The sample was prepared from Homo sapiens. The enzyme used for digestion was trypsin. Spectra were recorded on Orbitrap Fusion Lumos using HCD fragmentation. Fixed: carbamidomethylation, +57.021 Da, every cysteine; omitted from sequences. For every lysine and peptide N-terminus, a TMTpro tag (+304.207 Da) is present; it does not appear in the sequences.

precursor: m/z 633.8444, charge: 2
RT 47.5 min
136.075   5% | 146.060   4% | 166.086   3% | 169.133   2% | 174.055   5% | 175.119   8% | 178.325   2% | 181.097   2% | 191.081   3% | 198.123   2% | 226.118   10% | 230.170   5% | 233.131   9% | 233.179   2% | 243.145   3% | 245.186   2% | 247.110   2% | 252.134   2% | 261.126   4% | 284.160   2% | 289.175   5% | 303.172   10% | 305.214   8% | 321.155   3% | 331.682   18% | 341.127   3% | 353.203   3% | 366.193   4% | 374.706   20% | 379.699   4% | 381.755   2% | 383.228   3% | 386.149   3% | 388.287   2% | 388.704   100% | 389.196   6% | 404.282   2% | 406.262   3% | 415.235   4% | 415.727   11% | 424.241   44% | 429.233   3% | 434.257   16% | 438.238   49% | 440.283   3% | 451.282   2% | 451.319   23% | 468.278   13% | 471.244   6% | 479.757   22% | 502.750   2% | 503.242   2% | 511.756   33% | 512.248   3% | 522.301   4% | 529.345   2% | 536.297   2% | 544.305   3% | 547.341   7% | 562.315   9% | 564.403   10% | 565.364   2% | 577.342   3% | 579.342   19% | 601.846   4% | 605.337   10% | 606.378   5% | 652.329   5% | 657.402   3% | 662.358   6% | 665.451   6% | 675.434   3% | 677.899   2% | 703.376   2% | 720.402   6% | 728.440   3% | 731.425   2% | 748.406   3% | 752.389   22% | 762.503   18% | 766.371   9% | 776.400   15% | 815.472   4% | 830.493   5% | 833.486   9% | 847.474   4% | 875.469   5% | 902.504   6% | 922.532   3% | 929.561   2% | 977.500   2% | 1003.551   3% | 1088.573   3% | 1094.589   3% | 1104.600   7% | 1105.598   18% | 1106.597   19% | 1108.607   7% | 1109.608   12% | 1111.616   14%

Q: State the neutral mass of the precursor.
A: Result 1265.674 Da; calc: (m/z − 1.00728) × 2.

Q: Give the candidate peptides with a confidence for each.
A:
1) YHGNVM(ox)LL | probable

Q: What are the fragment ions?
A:
245.186	y2
468.278	b1
605.337	b2
662.358	b3
776.400	b4
388.704	b4++
875.469	b5
438.238	b5++
511.756	b6++
379.699	b4-H2O++
429.233	b5-H2O++
502.750	b6-H2O++
503.242	b6-NH3++
440.283	a1
577.342	a2
748.406	a4
847.474	a5
601.846	parent-CH4SO++
136.075	Imm-Y
305.214	intact tag

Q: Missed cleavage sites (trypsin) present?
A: It has none.